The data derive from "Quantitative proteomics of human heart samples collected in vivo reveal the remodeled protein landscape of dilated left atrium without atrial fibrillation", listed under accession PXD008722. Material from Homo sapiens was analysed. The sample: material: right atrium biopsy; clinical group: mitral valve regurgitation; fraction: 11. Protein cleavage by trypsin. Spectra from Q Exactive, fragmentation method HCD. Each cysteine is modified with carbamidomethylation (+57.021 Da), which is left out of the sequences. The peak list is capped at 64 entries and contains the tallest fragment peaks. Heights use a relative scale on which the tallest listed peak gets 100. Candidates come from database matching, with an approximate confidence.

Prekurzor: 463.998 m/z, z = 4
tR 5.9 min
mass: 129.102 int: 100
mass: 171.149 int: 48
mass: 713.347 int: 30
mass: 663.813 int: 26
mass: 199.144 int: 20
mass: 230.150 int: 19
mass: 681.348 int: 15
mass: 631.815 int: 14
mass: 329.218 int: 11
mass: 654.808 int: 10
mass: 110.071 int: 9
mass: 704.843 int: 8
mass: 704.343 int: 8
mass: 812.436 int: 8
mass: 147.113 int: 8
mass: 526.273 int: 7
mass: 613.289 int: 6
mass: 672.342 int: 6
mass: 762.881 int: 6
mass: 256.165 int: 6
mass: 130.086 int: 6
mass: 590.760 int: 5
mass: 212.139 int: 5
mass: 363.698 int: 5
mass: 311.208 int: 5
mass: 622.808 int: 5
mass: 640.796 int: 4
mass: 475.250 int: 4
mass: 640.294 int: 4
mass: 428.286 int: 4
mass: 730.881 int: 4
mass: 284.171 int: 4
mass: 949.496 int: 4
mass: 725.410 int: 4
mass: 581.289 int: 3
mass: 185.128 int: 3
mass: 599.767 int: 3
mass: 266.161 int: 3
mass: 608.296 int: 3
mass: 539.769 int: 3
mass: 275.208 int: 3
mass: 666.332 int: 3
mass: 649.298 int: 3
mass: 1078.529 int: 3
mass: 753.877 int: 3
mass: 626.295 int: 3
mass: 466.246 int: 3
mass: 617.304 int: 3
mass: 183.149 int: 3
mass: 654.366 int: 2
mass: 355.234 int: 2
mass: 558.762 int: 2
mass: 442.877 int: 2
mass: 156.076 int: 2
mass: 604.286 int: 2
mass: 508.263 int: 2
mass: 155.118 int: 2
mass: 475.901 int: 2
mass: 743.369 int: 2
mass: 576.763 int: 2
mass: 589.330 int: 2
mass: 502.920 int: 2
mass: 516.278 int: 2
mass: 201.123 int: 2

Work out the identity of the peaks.
110.071	imm(H)
129.102	y1-H2O
130.086	y1-NH3
147.113	y1
171.149	internal VV-CO
199.144	internal VV
201.123	internal VT
212.139	b2-H2O
230.150	b2
266.161	y2-H2O
284.171	y2
311.208	b3-H2O
329.218	b3
428.286	b4
442.877	y12+++
466.246	y9-H2O++
475.250	y9++
475.901	y13+++
526.273	y5
539.769	y10++
581.289	y11-CH4SO++
604.286	y11-H2O++
613.289	y11++
631.815	y12-CH4SO++
654.366	y6
654.808	y12-H2O++
663.813	y12++
681.348	y13-CH4SO++
704.343	y13-H2O++
704.843	y13-H2O++ M+1
713.347	y13++
725.410	y7
730.881	y14-CH4SO++
753.877	y14-H2O++
762.881	y14++
812.436	y8
949.496	y9
1078.529	y10

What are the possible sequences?
TKVVVTM(ox)EHSAKGNAHK
Certainty: 0.99